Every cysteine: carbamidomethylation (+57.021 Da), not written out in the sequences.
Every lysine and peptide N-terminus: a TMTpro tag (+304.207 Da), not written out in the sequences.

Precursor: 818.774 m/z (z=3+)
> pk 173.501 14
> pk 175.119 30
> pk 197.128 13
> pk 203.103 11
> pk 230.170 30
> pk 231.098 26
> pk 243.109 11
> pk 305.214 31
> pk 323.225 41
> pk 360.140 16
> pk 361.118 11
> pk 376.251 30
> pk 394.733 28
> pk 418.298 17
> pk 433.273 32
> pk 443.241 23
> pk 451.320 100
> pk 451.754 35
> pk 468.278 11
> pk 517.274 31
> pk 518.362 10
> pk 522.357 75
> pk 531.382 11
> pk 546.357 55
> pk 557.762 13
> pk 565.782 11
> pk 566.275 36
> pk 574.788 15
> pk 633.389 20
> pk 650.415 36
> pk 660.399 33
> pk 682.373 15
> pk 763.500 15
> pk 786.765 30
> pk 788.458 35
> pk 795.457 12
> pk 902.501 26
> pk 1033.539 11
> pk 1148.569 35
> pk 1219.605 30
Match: AGLNQNMDAITEELQAK - 0.99
PTMs: only the fixed ones
Elemental formula: C92[13C]14H178N24[15N]4O35S
Calculated mass: 2453.3081 Da
Matched intensity: 61%
Bond coverage: 13 of 16
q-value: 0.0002
Protein: Microtubule-actin cross-linking factor 1 (Macf1, D3ZHV2)
Position in protein: 2923-2939
Precursor neutral mass: 2453.300 Da
Order not fixed by the main ion series: I10-E13
Ion assignments: y1 +K (451.320), y2 +A (522.357), y3 +Q (650.415), y4 +L (763.500), b1 +A (376.251), b2 +G (433.273), b3 +L (546.357), b4 +N (660.399), b5 +Q (788.458), b6 +N (902.501), b7 +M (1033.539), b8 +D (1148.569), b9 +A (1219.605), y3-NH3 (633.389), a3 (518.362), int TE-CO (203.103), int TE (231.098), int NQ (243.109), int TEE (360.140), int NMD (361.118), cleaved tag (305.214)

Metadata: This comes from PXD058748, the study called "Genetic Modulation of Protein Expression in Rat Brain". This sample is of Rattus norvegicus origin. Conditions of this sample: material: whole brain. enzyme=trypsin. The instrument in this experiment was Orbitrap Fusion; ions were fragmented by HCD.